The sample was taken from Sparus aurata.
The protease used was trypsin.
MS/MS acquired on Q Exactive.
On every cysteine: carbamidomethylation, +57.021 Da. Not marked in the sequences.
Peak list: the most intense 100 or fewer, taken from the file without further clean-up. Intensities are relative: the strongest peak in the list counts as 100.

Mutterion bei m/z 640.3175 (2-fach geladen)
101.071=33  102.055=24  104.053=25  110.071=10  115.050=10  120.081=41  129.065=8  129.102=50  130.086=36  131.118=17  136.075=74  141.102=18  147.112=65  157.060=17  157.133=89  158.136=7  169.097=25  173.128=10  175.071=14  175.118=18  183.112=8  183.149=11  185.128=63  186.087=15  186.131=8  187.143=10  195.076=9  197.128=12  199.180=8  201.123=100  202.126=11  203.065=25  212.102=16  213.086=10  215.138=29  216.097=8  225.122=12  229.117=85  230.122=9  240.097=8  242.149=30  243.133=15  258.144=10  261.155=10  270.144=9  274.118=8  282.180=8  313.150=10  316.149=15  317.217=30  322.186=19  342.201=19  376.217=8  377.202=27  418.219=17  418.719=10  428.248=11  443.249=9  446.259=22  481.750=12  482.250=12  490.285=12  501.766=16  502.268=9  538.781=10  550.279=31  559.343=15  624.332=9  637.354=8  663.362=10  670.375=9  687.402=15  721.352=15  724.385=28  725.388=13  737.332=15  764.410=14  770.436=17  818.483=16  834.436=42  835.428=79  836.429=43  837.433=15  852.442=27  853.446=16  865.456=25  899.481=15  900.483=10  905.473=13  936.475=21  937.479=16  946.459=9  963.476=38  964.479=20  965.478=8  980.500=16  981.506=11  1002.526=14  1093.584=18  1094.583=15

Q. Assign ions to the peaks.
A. 147.112 y1 | 261.155 y2 | 721.352 y6 | 834.436 y7 | 905.473 y8 | 1002.526 y9 | 501.766 y9^2 | 115.050 b2 | 129.102 y1-H2O | 130.086 y1-NH3 | 102.055 E immonium | 104.053 M immonium | 136.075 Y immonium | 502.268 y9^2 13C

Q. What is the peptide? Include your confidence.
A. GGYPALTEVMNK [high]; alternatively SDLEM[Oxidation]QIEGLK as its M+1 isotope [very low]
The evidence is split between these peptides.
Probable co-eluting peptide: AILQQSFLTEK, charge 2, m/z 639.36; its peaks: 185.128 b2 | 377.202 y3 | 490.285 y4 | 637.354 y5 | 724.385 y6 | 852.442 y7 | 980.500 y8 | 1093.584 y9